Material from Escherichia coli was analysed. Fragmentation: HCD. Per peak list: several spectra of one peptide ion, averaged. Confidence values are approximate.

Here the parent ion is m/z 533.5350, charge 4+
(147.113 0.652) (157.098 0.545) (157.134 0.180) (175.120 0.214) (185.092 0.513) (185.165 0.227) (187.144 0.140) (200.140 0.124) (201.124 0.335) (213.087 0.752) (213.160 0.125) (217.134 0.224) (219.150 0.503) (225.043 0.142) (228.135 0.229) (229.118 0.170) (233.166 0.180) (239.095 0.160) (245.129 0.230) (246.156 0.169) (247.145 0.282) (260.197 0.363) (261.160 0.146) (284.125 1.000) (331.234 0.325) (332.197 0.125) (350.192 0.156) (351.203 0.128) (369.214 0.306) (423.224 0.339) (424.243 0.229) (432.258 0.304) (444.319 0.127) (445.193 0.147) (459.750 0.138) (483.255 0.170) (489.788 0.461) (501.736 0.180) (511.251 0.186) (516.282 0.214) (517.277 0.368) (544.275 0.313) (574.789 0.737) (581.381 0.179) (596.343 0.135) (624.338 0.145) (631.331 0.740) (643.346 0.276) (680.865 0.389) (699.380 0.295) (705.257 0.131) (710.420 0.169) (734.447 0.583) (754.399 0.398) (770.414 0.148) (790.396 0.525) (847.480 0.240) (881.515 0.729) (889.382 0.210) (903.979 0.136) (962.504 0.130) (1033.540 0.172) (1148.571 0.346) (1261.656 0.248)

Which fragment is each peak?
{"y1": 147.11, "a3": 200.14, "b3": 228.14, "y2": 260.20, "int. PDA": 284.13, "y3": 331.23, "int. ALF": 332.20, "y7^2+": 424.24, "y4": 444.32, "a6": 483.26, "b6": 511.25, "y9^2+": 517.28, "int. PDALF": 544.28, "y10^2+": 574.79, "y5": 581.38, "a7": 596.34, "b7": 624.34, "y11^2+": 631.33, "int. PDALFV": 643.35, "y12^2+": 680.87, "y6": 710.42, "y13^2+": 754.40, "y7": 847.48, "y16^2+": 903.98, "y8": 962.50, "y9": 1033.54, "y10": 1148.57, "y11": 1261.66}

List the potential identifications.
GGLPDALFVIDADHEHIAIK, 0.99

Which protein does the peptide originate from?
Small ribosomal subunit protein uS2 (rpsB, P0A7V0), residues 155 to 174.